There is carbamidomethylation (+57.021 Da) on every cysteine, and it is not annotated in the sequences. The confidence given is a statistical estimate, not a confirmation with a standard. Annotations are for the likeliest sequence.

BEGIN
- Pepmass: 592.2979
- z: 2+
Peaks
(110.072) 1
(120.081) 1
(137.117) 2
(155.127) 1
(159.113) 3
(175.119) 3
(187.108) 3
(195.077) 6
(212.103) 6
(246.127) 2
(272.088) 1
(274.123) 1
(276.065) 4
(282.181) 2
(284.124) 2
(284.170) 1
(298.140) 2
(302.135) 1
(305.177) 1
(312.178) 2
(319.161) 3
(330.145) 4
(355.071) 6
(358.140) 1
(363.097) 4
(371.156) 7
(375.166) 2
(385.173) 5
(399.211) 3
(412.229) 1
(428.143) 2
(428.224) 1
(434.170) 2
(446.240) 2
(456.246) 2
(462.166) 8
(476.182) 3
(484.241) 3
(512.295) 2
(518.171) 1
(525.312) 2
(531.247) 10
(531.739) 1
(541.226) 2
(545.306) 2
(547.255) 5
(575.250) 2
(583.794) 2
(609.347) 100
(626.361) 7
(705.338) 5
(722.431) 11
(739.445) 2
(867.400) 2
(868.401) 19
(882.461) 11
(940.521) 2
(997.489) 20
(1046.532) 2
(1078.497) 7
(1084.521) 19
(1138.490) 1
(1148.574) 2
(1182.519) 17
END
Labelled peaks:
609.347: y5
997.489: y8
1084.521: y9
722.431: y6
882.461: y7
462.166: b4
547.255: a5
276.065: int(DC)
363.097: int(SDC)
175.119: y1
187.108: b2
159.113: a2
399.211: y3
476.182: int(SDCI)
575.250: b5
512.295: y4
284.124: b3-H2O
312.178: y2
434.170: a4
246.127: int(CI-CO)
305.177: y5++
302.135: b3
274.123: int(CI)
110.072: imm H
Assignment: VSDCIPLSHR
How sure: near certain
Mods: only the fixed ones; Mass error: -0.2 ppm; Explained intensity: 59%; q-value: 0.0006; From protein: Unconventional myosin-Ig (MYO1G, B0I1T2); Protein positions: 976-985; Protein's organism: Homo sapiens; Observed mass: 1182.581 Da; Residues whose order the peaks leave open: none

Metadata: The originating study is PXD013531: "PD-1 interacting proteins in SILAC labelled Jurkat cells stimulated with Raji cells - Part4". The sample derives from Homo sapiens. Sample details: strain: Jurkat T cells with heavy-labelled Raji B cells; material: PD-1-OST affinity-purified complexes from cell lysate; extract: Strep-Tactin affinity purification. Cleavage enzyme: trypsin. Spectrometer: Orbitrap Fusion Lumos. Fragment peaks have been charge-reduced to 1+ wherever their charge could be determined.